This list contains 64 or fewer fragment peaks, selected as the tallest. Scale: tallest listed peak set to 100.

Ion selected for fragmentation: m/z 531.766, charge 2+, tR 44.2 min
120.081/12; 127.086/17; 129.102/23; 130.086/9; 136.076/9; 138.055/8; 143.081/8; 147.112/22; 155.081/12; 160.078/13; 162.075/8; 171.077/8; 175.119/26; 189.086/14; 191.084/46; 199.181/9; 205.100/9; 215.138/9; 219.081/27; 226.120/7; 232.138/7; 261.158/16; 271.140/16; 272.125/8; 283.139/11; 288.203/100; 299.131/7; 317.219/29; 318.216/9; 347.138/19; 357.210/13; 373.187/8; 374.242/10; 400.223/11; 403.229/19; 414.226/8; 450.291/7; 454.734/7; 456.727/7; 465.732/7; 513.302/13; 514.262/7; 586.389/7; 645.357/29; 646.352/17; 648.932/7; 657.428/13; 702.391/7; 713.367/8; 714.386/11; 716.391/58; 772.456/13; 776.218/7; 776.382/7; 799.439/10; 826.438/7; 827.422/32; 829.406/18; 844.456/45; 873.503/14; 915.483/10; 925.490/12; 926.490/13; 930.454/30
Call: M[Oxidation]AQALEDLR, 99%
PTMs: oxidation on M1 | Monoisotopic mass: 1061.5175 Da | Explained intensity: 46% | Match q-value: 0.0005
Assigned peaks: y1 = 175.119, y2 = 288.203, y3 = 403.229, y5 = 645.357, y6 = 716.391, y7 = 844.456, y8 = 915.483, b2 = 219.081, b3 = 347.138, y4-H2O = 514.262, y7-H2O = 826.438, y7-NH3 = 827.422, b2-CH4SO = 155.081, b3-CH4SO = 283.139, a2 = 191.084, int AQA = 271.140

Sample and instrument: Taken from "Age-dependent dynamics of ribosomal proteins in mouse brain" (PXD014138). Sample origin: Mus musculus. Sample details: strain: CD-1 IGS. Protease used: trypsin. Tandem mass spectra were obtained on Orbitrap Fusion.